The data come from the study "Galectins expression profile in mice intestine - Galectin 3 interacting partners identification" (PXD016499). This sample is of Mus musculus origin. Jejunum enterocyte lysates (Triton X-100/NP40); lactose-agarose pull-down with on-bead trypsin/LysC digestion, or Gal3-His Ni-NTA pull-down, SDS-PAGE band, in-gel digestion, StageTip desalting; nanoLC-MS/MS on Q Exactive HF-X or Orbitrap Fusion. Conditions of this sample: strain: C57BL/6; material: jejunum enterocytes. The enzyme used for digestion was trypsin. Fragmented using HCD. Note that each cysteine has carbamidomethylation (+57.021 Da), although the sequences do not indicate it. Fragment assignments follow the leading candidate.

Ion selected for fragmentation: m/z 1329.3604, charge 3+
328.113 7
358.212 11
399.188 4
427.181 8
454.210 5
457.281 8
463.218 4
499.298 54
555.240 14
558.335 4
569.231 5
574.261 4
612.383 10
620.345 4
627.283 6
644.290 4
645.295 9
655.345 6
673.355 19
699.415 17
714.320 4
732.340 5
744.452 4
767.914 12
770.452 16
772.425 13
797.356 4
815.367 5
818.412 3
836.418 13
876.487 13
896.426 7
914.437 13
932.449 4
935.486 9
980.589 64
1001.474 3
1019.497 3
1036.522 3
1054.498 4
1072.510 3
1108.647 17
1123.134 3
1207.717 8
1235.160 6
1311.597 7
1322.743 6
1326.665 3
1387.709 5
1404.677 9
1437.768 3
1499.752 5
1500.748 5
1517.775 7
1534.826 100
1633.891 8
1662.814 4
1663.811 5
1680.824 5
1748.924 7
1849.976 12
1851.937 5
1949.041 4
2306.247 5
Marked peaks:
mz,ion
328.11,internal-PDD
358.21,internal-PIF
427.18,internal-DVPD
457.28,internal-PIFV
463.22,internal-FVTD
499.30,y(5)+
555.24,internal-PDDVQ
574.26,b(5)+
612.38,y(6)+
627.28,b(6)-H2O+
645.30,b(6)+
673.36,internal-PIFVTD
699.42,y(7)+
714.32,b(7)-H2O+
732.34,b(7)+
767.91,y(15)++
770.45,y(8)+
815.37,b(8)-H2O+
914.44,b(9)-H2O+
932.45,b(9)+
980.59,y(10)+
1001.47,b(10)-H2O+
1072.51,b(11)-H2O+
1108.65,y(11)+
1207.72,y(12)+
1235.16,y(23)++
1322.74,y(13)+
1404.68,b(14)+
1437.77,y(14)+
1499.75,b(15)-H2O+
1500.75,b(15)-NH3+
1517.78,b(15)+
1534.83,y(15)+
1633.89,y(16)+
1662.81,b(16)-H2O+
1663.81,b(16)-NH3+
1680.82,b(16)+
1748.92,y(17)+
1849.98,y(18)+
1949.04,y(19)+
2306.25,y(22)+
Peptide: SWQTAASTVSASNLIYPIFVTDVPDDVQPIASLPGVAR
Certainty: firm
Alternative assignments: n/a
Calculated mass: 3985.0473 Da
Precursor error: +3.0 ppm
Matched intensity: 80%
Organism: Mus musculus
Stretches of unproven order: S1-A5, T8-V9, S10-L14, P17-F19, P29-I30, P34-R38